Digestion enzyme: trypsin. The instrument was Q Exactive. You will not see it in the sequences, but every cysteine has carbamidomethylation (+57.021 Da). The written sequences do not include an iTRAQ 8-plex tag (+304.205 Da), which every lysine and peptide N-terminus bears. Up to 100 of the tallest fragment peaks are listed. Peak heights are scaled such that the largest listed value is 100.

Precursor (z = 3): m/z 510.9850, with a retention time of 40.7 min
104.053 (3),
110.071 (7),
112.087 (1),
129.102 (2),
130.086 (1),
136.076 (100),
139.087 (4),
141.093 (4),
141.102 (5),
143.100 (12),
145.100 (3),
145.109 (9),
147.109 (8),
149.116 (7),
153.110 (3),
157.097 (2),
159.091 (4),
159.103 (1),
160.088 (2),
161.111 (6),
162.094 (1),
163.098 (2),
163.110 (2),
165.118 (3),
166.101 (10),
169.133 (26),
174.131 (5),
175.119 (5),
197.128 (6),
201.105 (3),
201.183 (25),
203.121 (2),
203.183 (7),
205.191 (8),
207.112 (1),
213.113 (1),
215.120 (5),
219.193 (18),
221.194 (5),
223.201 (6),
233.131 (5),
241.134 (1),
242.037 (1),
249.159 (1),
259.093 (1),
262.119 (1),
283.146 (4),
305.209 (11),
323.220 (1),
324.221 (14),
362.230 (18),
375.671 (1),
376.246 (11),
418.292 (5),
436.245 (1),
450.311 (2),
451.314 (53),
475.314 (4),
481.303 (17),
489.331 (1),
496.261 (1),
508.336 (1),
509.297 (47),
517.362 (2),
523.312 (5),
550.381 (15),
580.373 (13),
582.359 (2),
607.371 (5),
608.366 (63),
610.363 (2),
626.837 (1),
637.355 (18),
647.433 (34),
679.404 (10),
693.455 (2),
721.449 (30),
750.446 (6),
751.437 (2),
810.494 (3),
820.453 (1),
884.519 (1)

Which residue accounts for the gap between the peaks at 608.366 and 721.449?
The match is leucine or isoleucine (L/I): gap 113.083, residue mass 113.084.

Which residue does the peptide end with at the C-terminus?
It is lysine (K).

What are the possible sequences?
* GFVLYPVK (prob. 99%)

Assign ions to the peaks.
136.076 is immonium Y | 169.133 is internal PV-CO | 197.128 is internal PV | 305.209 is intact tag | 324.221 is y3(2+) | 362.230 is b1 | 451.314 is y1 | 481.303 is a2 | 509.297 is b2 | 550.381 is y2 | 580.373 is a3 | 608.366 is b3 | 647.433 is y3 | 693.455 is a4 | 721.449 is b4 | 810.494 is y4

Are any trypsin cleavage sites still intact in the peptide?
No missed cleavages.

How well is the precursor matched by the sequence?
The theoretical value, m/z 510.9883, yields a relative error of -6.5 ppm.

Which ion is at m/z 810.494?
m/z 810.494, ion y4, the last 4 residues (YPVK), charge 1+.

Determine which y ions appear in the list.
y1, y2, y3 and y4.